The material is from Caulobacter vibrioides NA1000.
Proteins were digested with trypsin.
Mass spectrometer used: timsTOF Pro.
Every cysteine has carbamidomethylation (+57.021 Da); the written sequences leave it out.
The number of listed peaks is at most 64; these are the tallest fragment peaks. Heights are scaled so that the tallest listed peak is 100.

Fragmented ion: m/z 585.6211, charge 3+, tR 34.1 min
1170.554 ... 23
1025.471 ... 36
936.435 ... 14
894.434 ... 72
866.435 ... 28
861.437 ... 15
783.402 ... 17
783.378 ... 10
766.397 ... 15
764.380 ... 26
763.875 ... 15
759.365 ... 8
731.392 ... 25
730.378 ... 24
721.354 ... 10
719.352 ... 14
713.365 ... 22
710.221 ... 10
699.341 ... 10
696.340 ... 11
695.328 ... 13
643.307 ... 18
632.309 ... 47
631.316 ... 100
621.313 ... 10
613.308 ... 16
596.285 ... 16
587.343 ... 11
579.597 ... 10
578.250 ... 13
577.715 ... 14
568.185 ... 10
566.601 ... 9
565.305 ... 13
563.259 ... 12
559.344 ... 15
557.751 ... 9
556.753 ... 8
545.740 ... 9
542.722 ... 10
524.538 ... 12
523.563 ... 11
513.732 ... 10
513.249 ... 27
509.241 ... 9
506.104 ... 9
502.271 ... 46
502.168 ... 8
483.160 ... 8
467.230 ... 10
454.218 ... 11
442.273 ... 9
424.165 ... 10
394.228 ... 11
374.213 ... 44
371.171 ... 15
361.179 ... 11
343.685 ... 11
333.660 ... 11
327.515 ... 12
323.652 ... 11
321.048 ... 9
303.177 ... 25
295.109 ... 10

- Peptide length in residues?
  16 residues in total.

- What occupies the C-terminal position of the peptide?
  That is arginine (R).

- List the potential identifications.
  DIIEHSAQMVEQAGAR
ID confidence: secure

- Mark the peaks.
  631.316 is y6; 894.434 is b8; 502.271 is y5; 374.213 is y4; 1025.471 is b9; 866.435 is a8; 513.249 is b9^2; 764.380 is y14^2 13C; 303.177 is y3; 730.378 is y7; 713.365 is y7-NH3; 613.308 is y6-H2O; 861.437 is y8; 763.875 is y14^2; 695.328 is b6

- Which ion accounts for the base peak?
  The ion y6 gives the peak at m/z 631.316; it corresponds to the last 6 residues (EQAGAR), charge 1+.